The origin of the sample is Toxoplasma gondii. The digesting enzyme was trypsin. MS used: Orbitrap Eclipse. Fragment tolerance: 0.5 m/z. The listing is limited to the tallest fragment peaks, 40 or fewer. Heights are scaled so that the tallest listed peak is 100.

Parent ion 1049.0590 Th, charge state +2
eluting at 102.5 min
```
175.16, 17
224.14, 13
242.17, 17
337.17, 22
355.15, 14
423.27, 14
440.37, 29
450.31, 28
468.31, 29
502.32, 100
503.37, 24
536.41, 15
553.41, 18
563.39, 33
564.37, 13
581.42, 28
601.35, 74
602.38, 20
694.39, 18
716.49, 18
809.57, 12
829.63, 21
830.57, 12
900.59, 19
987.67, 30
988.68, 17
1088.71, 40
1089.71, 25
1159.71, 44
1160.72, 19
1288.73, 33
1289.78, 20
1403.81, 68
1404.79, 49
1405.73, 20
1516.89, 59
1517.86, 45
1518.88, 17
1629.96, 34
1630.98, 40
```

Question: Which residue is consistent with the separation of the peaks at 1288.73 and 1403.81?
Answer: The spacing of 115.08 matches aspartate (D), whose residue mass is 115.03.

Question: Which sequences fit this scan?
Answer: GPSLLLLDEATSALDVPTER (confident, 99%)

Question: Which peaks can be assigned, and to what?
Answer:
- y4, 502.32
- y5, 601.35
- y13, 1403.81
- y14, 1516.89
- y13 isotope, 1404.79
- y14 isotope, 1517.86
- y11, 1159.71
- y15 isotope, 1630.98
- y10, 1088.71
- y15, 1629.96
- y12, 1288.73
- b6-H2O, 563.39
- y9, 987.67
- a5, 440.37
- b5, 468.31
- b6, 581.42
- b5-H2O, 450.31
- y10 isotope, 1089.71
- y4 isotope, 503.37
- b4-H2O, 337.17
- y7, 829.63
- y12 isotope, 1289.78
- y5 isotope, 602.38
- y11 isotope, 1160.72
- y8, 900.59
- y6, 716.49
- a6, 553.41
- b3, 242.17
- y9 isotope, 988.68
- y1, 175.16
- b4, 355.15
- b3-H2O, 224.14
- b6-H2O isotope, 564.37
- b8, 809.57
- y7 isotope, 830.57

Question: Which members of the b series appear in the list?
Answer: b3, b4, b5, b6 and b8.